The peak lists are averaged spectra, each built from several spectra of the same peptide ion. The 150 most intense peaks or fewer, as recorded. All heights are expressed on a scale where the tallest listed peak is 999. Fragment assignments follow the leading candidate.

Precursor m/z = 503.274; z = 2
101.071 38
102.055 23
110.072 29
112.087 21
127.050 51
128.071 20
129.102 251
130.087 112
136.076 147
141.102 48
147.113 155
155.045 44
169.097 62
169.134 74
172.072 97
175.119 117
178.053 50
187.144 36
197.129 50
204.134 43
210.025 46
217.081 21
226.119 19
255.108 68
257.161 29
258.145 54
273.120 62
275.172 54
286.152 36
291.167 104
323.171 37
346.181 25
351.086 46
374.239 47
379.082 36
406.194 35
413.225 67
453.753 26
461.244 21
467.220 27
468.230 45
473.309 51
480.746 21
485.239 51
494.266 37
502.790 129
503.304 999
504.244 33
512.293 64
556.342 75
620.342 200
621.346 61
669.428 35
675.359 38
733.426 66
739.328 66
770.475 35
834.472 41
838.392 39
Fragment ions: 147.11 = y1 +K, 275.17 = y2 +Q, 374.24 = y3 +V, 473.31 = y4 +V, 620.34 = y5 +M[+15.9949], 733.43 = y6 +I, 834.47 = y7 +T, 172.07 = b2 +GN, 273.12 = b3 +T, 129.10 = y1-H2O, 130.09 = y1-NH3, 257.16 = y2-H2O, 258.15 = y2-NH3, 556.34 = y5-CH4SO, 669.43 = y6-CH4SO, 770.48 = y7-CH4SO, 155.05 = b2-NH3, 255.11 = b3-H2O, 494.27 = p-H2O(2+), 346.18 = int(M[+15.9949]VV), 461.24 = int(TIM[+15.9949]V), 101.07 = Imm-Q, 621.35 = y5 13C
First choice: GNTIM[+15.9949]VVQK [99%]
Modified residues: oxidation on M5
Share of listed intensity explained: 38%
Backbone bonds with an ion: 7 of 8
Protein match: Outer membrane lipoprotein SlyB (slyB, P0A905)

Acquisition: The sample was prepared from Escherichia coli. Fragmentation by HCD.